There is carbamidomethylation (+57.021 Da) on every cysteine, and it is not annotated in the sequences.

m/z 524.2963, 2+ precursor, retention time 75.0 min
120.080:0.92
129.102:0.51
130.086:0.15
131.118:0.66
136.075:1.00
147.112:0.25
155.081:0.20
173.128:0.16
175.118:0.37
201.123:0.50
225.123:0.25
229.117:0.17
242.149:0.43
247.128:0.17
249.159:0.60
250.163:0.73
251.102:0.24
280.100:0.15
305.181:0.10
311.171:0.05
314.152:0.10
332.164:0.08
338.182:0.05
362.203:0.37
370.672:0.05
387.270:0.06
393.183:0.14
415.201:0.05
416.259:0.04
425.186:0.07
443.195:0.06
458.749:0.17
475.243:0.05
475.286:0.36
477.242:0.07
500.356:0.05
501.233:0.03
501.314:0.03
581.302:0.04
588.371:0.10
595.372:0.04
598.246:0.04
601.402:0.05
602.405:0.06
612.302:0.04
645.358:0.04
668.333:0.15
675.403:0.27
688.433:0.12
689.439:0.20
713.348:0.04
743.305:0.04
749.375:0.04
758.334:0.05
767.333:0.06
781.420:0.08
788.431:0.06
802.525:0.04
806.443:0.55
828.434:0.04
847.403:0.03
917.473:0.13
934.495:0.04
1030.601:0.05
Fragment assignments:
y1 +K: 147.112
y3 +SA: 305.181
y4 +G: 362.203
y5 +L: 475.286
y6 +I: 588.371
y7 +S: 675.403
y8 +M: 806.443
y9 +Q: 934.495
b2 +LQ: 242.149
y1-H2O: 129.102
y1-NH3: 130.086
y2-NH3: 201.123
y8-H2O: 788.431
y9-NH3: 917.473
y9-H2O++: 458.749
b2-NH3: 225.123
b4-NH3: 443.195
int. MSI-H2O: 314.152
int. MSI: 332.164
Assignment: LQMSILGSAK (0.99)
Modifications: none
Molecular formula: C45H82N12O14S
Matched intensity: 38%
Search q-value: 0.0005
Protein match: Fatty acid synthase (FASN, P49327)
Protein positions: 1034-1043
Organism: Homo sapiens
Peptide ends: one end was not made by the enzyme

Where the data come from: The study covers Homo sapiens and Mus musculus. Enzyme used for proteolysis: trypsin. Mass spectrometer: Orbitrap Exploris 480.